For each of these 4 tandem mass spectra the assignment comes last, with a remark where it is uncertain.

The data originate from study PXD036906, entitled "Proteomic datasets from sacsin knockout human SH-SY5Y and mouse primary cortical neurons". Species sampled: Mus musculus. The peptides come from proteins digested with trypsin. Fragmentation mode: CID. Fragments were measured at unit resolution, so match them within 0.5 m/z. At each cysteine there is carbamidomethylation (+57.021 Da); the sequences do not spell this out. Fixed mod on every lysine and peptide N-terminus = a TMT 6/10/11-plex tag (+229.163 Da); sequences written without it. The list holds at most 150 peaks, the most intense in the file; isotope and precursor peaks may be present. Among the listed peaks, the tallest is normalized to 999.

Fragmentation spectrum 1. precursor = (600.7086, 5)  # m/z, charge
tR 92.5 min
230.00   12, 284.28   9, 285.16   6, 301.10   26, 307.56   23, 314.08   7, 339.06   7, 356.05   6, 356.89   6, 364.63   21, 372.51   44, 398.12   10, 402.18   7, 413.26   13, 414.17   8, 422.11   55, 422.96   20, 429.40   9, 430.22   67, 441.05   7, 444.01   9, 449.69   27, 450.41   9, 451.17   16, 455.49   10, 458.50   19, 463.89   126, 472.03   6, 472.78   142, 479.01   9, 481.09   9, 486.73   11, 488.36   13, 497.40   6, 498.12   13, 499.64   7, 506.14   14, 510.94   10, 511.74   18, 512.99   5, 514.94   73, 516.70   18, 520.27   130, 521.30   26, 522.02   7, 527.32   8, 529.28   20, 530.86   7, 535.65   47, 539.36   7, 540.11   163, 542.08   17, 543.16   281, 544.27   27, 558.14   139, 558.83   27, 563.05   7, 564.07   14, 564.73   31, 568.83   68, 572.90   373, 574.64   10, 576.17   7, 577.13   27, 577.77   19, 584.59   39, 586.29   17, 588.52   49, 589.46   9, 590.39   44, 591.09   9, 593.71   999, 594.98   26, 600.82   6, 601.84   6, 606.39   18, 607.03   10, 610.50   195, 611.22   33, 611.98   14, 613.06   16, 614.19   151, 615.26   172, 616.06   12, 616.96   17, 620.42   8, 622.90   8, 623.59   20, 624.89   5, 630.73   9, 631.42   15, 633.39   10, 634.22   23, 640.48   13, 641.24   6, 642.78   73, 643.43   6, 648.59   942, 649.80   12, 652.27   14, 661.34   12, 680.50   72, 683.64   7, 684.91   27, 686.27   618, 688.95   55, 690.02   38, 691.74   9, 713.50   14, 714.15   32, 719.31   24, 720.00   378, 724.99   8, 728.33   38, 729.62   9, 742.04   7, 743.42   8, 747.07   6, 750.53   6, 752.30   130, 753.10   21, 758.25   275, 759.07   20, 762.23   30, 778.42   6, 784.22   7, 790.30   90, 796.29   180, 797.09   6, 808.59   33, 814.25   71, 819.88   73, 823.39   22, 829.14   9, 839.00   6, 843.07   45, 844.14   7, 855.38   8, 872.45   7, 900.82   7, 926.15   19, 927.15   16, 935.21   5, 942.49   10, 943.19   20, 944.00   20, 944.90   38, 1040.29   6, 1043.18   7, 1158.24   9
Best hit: unknown

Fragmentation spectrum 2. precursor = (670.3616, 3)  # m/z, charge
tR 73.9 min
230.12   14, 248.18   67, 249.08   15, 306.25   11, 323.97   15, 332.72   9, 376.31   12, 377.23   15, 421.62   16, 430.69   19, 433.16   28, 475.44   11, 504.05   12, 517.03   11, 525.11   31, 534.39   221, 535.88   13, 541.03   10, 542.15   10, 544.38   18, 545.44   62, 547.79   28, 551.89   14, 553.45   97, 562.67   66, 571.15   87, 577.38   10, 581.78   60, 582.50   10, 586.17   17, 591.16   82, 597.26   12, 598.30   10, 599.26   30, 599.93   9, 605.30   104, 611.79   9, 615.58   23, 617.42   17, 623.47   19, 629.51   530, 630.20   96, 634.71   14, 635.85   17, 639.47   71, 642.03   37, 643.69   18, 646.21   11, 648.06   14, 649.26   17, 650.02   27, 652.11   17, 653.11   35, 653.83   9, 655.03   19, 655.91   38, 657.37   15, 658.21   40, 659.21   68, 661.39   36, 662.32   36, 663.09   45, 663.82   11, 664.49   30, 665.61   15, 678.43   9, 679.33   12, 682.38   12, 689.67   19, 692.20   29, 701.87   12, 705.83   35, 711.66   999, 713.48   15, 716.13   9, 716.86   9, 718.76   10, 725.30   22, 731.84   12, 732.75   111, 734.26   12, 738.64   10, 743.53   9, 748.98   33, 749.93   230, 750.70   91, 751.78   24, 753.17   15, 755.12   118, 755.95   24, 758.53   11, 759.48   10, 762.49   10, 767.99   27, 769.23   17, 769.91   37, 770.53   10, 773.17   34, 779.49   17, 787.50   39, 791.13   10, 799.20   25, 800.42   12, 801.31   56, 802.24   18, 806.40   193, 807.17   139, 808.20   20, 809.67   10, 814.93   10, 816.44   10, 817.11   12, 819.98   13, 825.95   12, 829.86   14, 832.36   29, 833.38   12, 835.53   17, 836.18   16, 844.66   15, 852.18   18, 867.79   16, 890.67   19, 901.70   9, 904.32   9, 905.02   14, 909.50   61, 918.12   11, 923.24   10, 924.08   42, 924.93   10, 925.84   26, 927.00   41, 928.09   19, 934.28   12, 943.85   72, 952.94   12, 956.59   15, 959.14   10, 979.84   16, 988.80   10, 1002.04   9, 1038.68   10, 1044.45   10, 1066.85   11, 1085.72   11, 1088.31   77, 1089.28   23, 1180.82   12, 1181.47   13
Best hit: unknown

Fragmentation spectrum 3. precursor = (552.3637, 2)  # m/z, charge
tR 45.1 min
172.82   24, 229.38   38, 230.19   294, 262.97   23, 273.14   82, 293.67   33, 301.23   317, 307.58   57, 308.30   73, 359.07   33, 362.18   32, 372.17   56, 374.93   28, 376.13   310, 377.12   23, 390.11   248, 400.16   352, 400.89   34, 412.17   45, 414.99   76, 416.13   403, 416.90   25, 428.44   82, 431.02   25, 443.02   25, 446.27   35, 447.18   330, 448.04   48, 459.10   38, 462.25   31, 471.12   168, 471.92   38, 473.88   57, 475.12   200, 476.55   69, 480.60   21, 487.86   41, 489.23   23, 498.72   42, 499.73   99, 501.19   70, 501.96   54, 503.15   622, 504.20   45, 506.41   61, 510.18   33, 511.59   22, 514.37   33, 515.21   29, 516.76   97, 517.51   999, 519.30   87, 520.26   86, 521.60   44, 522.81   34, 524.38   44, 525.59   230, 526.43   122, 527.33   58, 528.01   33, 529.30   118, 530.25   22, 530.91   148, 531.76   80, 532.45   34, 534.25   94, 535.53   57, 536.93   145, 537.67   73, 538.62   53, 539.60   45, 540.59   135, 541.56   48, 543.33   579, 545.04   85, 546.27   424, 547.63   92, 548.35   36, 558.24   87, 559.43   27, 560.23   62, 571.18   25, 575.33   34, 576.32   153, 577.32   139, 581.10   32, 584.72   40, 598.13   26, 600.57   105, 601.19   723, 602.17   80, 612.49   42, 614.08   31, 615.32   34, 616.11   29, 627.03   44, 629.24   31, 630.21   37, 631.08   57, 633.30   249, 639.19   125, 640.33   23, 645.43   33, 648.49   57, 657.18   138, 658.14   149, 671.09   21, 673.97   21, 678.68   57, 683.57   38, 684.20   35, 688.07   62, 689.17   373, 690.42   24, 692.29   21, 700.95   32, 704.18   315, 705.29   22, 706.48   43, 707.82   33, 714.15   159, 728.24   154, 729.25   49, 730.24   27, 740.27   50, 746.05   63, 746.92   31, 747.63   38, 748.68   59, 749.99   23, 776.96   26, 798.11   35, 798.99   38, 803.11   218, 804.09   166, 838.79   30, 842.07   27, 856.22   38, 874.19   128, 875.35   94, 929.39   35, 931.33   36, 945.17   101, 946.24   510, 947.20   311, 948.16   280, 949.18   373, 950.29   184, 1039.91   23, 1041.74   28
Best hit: AVASVAK [75%]; or something else [25%]
Matched peaks: a1 (273.14), b1 (301.23), a2 (372.17), y1 (376.13), y1 isotope (377.12), b2 (400.16), y2 (447.18), y2 isotope (448.04), b3 (471.12), y3-NH3 (529.30), prec-H2O++ (543.33), y3 (546.27), b4 (558.24), b4 isotope (559.43), y4-H2O (615.32), y4 (633.30), b5-H2O (639.19), b5-H2O isotope (640.33), b5 (657.18), y5 (704.18), y5 isotope (705.29), b6 (728.24), b6 isotope (729.25)

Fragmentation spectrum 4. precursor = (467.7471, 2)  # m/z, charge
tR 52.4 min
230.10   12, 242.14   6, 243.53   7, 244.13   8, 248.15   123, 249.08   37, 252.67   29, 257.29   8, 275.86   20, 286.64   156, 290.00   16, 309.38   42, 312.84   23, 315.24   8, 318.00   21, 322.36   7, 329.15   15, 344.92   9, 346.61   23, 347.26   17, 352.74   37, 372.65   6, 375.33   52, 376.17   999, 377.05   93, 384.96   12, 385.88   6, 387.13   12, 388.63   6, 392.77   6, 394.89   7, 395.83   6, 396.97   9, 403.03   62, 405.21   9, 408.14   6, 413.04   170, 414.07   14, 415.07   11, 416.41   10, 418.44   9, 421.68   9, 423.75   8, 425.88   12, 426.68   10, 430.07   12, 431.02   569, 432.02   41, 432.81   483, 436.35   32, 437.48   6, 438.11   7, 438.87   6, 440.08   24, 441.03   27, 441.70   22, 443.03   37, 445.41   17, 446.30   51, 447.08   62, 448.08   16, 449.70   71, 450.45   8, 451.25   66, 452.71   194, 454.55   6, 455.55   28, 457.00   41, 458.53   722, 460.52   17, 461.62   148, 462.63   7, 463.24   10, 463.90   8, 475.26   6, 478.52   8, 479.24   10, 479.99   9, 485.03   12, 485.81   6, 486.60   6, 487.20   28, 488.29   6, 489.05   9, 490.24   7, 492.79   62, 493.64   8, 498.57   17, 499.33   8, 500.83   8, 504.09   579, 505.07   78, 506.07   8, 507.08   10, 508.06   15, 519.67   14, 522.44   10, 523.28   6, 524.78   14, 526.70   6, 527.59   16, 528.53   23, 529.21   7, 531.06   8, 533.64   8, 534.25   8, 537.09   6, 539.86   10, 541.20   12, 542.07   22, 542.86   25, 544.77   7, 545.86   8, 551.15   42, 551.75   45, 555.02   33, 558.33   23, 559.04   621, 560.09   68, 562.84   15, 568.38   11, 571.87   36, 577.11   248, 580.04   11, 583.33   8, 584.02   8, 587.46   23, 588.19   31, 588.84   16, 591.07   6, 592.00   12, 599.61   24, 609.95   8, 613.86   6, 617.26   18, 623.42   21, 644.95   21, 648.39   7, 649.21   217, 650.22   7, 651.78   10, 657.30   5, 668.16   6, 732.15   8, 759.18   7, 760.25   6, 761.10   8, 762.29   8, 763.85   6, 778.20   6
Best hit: no peptide assigned